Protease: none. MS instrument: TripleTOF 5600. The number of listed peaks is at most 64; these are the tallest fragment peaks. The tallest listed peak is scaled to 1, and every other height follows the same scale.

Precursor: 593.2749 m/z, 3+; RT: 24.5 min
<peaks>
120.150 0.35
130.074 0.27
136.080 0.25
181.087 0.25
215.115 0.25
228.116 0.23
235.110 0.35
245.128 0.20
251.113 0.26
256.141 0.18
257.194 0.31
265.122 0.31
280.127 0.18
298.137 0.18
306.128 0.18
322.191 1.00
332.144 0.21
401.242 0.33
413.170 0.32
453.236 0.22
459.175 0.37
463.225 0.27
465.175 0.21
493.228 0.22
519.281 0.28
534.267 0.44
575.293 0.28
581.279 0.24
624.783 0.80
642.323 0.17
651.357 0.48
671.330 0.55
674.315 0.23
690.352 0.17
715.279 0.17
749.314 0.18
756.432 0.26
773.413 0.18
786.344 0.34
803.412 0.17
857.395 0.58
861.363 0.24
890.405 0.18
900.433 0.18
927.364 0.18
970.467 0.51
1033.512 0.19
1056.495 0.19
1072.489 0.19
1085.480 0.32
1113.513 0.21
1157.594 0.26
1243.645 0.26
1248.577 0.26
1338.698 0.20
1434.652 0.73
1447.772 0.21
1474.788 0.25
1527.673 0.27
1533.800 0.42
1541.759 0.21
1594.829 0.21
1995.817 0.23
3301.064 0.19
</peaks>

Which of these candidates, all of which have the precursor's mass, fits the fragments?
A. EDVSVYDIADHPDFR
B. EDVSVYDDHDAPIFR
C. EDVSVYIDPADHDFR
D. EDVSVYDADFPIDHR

EDVSVYDIADHPDFR, labeled A. Count the b and y ions that match: 11 for A, 7 for B, 7 for C and 6 for D.

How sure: confident
Labelled peaks:
322.19	y(2)
624.78	y(10)^2
1434.65	y(12)
857.40	y(7)
671.33	y(5)
970.47	y(8)
534.27	y(4)
786.34	y(6)
413.17	b(4)-18
1085.48	y(9)
1248.58	y(10)
674.32	y(11)^2
465.18	int. DHPD